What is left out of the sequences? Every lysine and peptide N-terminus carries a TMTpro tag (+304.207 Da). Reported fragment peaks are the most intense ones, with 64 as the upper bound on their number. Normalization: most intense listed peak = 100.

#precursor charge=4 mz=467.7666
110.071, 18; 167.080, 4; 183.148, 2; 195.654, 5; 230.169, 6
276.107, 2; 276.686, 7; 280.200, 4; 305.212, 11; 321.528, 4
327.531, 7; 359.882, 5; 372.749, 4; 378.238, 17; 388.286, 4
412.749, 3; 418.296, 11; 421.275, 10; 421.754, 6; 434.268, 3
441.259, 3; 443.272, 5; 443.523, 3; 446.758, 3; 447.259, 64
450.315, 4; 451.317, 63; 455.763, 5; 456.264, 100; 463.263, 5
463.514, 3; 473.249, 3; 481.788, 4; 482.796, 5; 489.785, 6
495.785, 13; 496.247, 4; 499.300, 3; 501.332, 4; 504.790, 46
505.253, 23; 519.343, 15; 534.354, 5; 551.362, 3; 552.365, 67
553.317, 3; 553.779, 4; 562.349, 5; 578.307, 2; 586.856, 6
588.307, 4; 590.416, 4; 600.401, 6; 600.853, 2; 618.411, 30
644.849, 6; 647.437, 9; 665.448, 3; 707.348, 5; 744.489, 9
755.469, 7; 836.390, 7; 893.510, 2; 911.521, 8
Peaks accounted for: y1 +K at 451.317, y2 +T at 552.365, y2^2 at 276.686, y3 +L at 665.448, b1 +I at 418.296, b2 +T at 519.343, b3 +V at 618.411, b4 +H at 755.469, b4^2 at 378.238, b5^2 +S at 421.754, b6^2 +S(+79.97) at 505.253, b7^2 +P at 553.779, y2-H2O at 534.354, y3-H2O at 647.437, y4-H2O at 744.489, y4-H2O^2 at 372.749, y5-H2O^2 at 421.275, b2-H2O at 501.332, b3-H2O at 600.401, b5-H2O^2 at 412.749, b6-H3PO4 at 911.521, b6-H3PO4^2 at 456.264, b6-H2O^2 at 496.247, b7-H3PO4^2 at 504.790, b8-H3PO4^2 at 553.317, a3 at 590.416, precursor-H3PO4^4 at 443.272, precursor-H2O^4 at 463.263, precursor-NH3^4 at 463.514, Imm-H at 110.071, intact tag at 305.212, precursor-H3PO4^4 iso1 at 443.523
Top hit: ITVHSS(+79.97)PPLTK
Probability correct: 0.80
Alternative assignments: ITVHS(+79.97)SPPLTK, 0.20

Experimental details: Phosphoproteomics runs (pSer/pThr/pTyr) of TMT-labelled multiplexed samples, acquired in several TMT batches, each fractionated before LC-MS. Recorded for this sample: fraction: 5. Protease: trypsin. Fragmentation method: HCD.